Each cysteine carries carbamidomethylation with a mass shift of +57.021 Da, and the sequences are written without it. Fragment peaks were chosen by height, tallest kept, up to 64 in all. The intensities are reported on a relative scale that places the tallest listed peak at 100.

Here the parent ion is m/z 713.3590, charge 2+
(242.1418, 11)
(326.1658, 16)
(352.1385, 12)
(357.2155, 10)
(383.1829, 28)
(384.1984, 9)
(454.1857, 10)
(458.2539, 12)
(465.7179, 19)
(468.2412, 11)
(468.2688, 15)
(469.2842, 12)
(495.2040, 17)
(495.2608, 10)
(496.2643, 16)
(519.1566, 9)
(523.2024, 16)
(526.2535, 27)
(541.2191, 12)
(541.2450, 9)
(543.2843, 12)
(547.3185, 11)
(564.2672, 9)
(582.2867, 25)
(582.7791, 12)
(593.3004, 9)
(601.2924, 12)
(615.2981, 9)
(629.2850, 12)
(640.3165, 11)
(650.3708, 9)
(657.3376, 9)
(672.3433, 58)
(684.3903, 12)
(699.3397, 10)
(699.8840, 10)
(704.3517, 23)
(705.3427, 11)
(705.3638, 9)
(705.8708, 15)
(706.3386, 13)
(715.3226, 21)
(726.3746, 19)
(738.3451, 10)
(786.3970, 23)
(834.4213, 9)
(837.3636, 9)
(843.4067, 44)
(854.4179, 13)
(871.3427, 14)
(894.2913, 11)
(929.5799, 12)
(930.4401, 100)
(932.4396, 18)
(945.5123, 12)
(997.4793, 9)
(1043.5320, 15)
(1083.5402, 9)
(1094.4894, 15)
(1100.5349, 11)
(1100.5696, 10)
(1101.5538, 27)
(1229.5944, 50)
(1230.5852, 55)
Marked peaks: 672.3433 y6; 786.3970 y7; 843.4067 y8; 930.4401 y9; 465.7179 y9++; 1043.5320 y10; 1100.5696 y11; 1229.5944 y12; 615.2981 y12++; 326.1658 b3; 383.1829 b4; 496.2643 b5; 640.3165 b7; 1083.5402 y11-NH3; 704.3517 precursor-H2O++
Putative IDs: {"PVEGLSGNPADLEK": 0.99}
Modified residues: none; Chemical formula: C61H100N16O23; Matched intensity: 39%; Cleavages seen: 7 of 13; Precursor neutral mass: 1424.703 Da; Stretches of unproven order: P1-V2, P9-K14

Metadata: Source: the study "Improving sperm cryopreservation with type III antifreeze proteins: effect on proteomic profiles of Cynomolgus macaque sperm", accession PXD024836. Conditions of this sample: organism: Macaca fascicularis; material: sperm. The peptides result from digestion with trypsin. Acquisition was done on timsTOF Pro.